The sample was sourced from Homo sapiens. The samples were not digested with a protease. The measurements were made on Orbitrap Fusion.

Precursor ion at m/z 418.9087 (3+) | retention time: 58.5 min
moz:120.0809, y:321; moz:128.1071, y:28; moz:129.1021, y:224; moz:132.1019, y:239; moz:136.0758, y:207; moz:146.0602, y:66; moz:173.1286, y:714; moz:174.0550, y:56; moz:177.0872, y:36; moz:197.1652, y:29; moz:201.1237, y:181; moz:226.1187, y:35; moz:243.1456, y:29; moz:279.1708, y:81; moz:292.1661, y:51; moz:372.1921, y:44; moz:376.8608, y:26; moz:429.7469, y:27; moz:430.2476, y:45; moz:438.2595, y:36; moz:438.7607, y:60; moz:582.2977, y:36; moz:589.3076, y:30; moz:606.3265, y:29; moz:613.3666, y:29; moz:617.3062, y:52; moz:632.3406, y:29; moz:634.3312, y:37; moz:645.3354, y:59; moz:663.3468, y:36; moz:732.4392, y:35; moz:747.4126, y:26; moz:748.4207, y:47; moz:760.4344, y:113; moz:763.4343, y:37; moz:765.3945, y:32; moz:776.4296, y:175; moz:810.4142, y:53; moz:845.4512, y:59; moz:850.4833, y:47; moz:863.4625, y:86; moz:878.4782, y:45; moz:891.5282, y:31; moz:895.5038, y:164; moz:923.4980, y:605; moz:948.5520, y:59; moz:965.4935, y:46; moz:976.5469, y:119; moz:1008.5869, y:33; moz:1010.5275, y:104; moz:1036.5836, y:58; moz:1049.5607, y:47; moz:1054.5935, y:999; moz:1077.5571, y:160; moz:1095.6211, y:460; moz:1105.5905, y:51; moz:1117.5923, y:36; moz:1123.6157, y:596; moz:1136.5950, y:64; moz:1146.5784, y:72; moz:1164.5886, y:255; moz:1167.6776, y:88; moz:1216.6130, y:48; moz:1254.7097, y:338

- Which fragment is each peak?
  {"imm(F)": 120.0809, "y1": 132.1019, "imm(Y)": 136.0758, "a2": 173.1286, "b2": 201.1237, "internal-KN": 243.1456, "y2": 279.1708, "internal-YK": 292.1661, "b5": 606.3265, "y6": 763.4343, "b7-H2O": 845.4512, "b7": 863.4625, "y7": 891.5282, "a8": 948.5520, "b8": 976.5469, "y8-H2O": 1036.5836, "y8": 1054.5935, "a9": 1095.6211, "b9": 1123.6157, "y9": 1167.6776, "p": 1254.7097}

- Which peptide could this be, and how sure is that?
  SLYKNKEIFL
P(correct): 99%

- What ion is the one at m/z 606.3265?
  Ion: b5. m/z: 606.3265. Corresponds to the first 5 residues (SLYKN), charge 1+.

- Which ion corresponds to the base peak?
  You are looking at y8 at m/z 1054.5935, which corresponds to the last 8 residues (YKNKEIFL), charge 1+.

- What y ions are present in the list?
  y1, y2, y6, y7, y8 and y9.

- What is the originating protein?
  Endoplasmin (HSP90B1, P14625), residues 92 to 101.